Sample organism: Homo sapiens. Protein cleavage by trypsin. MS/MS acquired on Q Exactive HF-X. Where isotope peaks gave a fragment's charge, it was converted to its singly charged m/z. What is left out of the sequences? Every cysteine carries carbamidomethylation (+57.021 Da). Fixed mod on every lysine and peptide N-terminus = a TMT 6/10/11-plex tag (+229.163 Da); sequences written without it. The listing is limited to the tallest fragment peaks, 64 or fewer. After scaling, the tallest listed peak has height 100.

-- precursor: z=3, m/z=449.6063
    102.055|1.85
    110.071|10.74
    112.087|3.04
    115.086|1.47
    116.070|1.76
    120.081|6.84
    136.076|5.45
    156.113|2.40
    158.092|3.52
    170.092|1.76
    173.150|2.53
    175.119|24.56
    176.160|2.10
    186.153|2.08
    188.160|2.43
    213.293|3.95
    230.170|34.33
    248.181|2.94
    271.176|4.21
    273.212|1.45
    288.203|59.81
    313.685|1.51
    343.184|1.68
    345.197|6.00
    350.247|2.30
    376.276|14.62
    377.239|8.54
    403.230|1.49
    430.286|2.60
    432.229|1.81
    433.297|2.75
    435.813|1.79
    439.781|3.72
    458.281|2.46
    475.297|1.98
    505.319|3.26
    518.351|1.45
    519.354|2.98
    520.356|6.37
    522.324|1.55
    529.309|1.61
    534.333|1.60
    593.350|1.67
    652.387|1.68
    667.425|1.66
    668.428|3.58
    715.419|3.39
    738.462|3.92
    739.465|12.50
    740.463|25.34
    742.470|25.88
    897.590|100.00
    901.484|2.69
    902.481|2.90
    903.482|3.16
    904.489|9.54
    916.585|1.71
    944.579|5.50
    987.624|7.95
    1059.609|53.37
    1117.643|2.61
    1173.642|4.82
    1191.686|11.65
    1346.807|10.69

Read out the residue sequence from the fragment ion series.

At charge 3+, a precursor m/z of 449.6063 gives a neutral mass of 1345.797 Da.

y series, read from the C-terminus, beginning at water plus a proton (19.018):
y1 175.119: +156.101 = R
y2 288.203: +113.084 = L/I
y3 403.230: +115.027 = D
From the last y ion to the whole peptide (MH+): 943.57 = unidentified residues

b ions read from the N-terminal end; the starting point is a proton (1.007):
b1 345.197: +344.190 = D with the terminal +229.16
b2 458.281: +113.084 = L/I
b4 944.579: +486.298 = perhaps E + K(+229.16) (order unknown)
b5 1059.609: +115.030 = D
Spacing between the final b ion and MH+ minus water: 269.18 = perhaps L/I + R (order unknown)

Reading, N- to C-terminus: DL[gap 486.298]DLR (unresolved stretches are given as masses). L stands for leucine or isoleucine, which have the same mass.

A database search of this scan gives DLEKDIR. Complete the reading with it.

486.298 Da is EK(tmt), whose residues add up to 486.300.
Peptide mass: 1345.797 Da (calculated).

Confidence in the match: 95%
Labelled peaks: 102.055 = immonium E, 112.087 = immonium R-NH3, 158.092 = y1-NH3, 175.119 = y1, 230.170 = cleaved tag, 271.176 = y2-NH3, 288.203 = y2, 345.197 = b1, 403.230 = y3, 430.286 = a2, 458.281 = b2, 715.419 = internal LEKD, 742.470 = y4-H2O, 916.585 = a4, 944.579 = b4, 1059.609 = b5, 1346.807 = parent